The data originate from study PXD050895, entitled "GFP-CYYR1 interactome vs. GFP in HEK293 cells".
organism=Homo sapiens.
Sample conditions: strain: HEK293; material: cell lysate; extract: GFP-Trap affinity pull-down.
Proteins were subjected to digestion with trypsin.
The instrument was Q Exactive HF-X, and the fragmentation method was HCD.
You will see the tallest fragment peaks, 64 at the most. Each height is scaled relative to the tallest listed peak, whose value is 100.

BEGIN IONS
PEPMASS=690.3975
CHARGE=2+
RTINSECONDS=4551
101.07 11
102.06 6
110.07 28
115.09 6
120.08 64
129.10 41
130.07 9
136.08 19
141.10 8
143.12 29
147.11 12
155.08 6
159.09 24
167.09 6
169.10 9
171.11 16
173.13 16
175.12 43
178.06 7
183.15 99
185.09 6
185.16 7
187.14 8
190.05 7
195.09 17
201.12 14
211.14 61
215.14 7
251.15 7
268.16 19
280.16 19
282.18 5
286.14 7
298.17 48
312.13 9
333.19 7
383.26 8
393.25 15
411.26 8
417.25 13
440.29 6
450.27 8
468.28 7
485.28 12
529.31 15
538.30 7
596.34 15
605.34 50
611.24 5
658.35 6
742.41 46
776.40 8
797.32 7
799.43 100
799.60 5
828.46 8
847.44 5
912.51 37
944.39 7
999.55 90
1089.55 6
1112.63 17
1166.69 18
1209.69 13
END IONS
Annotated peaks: 175.12 (y1 +R) | 417.25 (y3 +IE) | 742.41 (y6 +PID) | 799.43 (y7 +G) | 912.51 (y8 +L) | 999.55 (y9 +S) | 1112.63 (y10 +L) | 1209.69 (y11 +P) | 605.34 (y11 2+) | 171.11 (b2 +VA) | 268.16 (b3 +P) | 468.28 (b5 +LS) | 596.34 (y11-H2O 2+) | 450.27 (b5-H2O) | 143.12 (a2) | 440.29 (a5) | 141.10 (int AP-CO) | 155.08 (int GP) | 169.10 (int AP) | 173.13 (int LS-CO) | 183.15 (int PL-CO) | 201.12 (int LS) | 211.14 (int PL) | 280.16 (int PLS-H2O) | 282.18 (int APL) | 298.17 (int PLS) | 411.26 (int PLSL) | 102.06 (E immonium)
Peptide call: VAPLSLGPIDIER
Assignment confidence: secure
Mods: none
Formula: C62H106N16O19
Monoisotopic mass: 1378.7820 Da
Precursor mass error: -1.1 ppm
Matched intensity: 65%
Backbone bonds with an ion: 8 of 12
Protein: Copper-transporting ATPase 2 (ATP7B, P35670)
Position in protein: 214-226
Observed mass: 1378.780 Da
Probably co-isolated: GHATDEWFLLSSHIPLKGIEPGSLR (4+, m/z 690.87): 195.09 (b2) | 529.31 (y5) | 611.24 (b6) | 658.35 (y6) | 797.32 (b7) | 828.46 (y8) | 1166.69 (y11)